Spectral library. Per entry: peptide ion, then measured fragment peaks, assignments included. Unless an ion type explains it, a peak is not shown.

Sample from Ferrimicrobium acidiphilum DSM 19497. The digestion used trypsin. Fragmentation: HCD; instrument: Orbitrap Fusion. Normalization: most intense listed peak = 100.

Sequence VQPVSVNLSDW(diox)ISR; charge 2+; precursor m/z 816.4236
(169.133, 8) = PV-CO internal
(175.118, 1) = y1
(197.128, 6) = PV internal
(200.138, 1) = a2
(211.107, 7) = b2-NH3
(228.134, 22) = b2
(262.150, 2) = y2
(284.160, 4) = PVS internal
(325.189, 2) = b3
(375.236, 1) = y3
(383.229, 3) = PVSV internal
(424.256, 1) = b4
(497.269, 2) = PVSVN internal
(576.278, 1) = y4-NH3
(593.307, 4) = y4
(610.355, 4) = b6
(693.854, 4) = y12-H2O++
(702.860, 100) = y12++
(708.331, 3) = y5
(757.884, 4) = y13-H2O++
(795.364, 16) = y6
(908.449, 8) = y7
(1022.491, 28) = y8
(1121.560, 11) = y9
(1208.591, 44) = y10
(1307.653, 4) = y11
(1387.688, 2) = y12-NH3
(1404.712, 91) = y12
Reliability: 90%

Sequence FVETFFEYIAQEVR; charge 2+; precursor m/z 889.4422
(175.119, 7) = y1
(219.149, 32) = a2
(247.145, 18) = b2
(274.187, 4) = y2
(360.156, 4) = ETF-H2O internal
(376.187, 15) = b3
(378.166, 4) = ETF internal
(403.229, 8) = y3
(459.225, 12) = b4-H2O
(477.239, 10) = b4
(531.291, 12) = y4
(602.329, 42) = y5
(606.294, 10) = b5-H2O
(715.412, 26) = y6
(878.475, 45) = y7
(1007.520, 49) = y8
(1154.587, 100) = y9
(1301.657, 42) = y10
(1402.704, 47) = y11
(1531.749, 39) = y12
Reliability: 99%